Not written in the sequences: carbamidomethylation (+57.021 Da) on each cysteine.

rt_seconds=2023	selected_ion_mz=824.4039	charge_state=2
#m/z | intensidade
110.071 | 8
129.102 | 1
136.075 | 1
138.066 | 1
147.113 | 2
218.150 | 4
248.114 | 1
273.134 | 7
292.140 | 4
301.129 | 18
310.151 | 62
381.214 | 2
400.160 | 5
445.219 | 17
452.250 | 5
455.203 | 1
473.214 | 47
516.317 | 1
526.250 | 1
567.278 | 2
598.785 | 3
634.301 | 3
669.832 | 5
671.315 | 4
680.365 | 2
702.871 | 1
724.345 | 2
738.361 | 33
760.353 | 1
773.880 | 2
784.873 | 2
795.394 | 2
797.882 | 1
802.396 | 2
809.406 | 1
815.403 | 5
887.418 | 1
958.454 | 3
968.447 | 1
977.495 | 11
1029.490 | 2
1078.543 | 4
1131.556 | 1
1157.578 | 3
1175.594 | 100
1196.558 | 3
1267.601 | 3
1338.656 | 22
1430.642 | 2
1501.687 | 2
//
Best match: TAHYPTPAELDAYAK
Probability correct: 99%
Mods: none | Bond coverage: 13 of 14 | Order not shown by the fragments: P7-A8
Fragment ions: 147.113 (y1+), 218.150 (y2+), 381.214 (y3+), 452.250 (y4+), 567.278 (y5+), 680.365 (y6+), 809.406 (y7+), 977.495 (y9+), 1078.543 (y10+), 1175.594 (y11+), 1338.656 (y12+), 669.832 (y12++), 738.361 (y13++), 773.880 (y14++), 310.151 (b3+), 473.214 (b4+), 671.315 (b6+), 968.447 (b9+), 1196.558 (b11+), 598.785 (b11++), 1267.601 (b12+), 634.301 (b12++), 1501.687 (b14+), 129.102 (y1-H2O+), 1157.578 (y11-H2O+), 292.140 (b3-H2O+), 455.203 (b4-H2O+), 445.219 (a4+), 815.403 (p-H2O++), 273.134 (internal HY-CO), 301.129 (internal HY), 526.250 (internal PAELD), 110.071 (imm. H), 136.075 (imm. Y)

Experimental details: Sample conditions: run type: standard. For these spectra the fragmentation method was HCD. Sample: chemically synthesised peptides.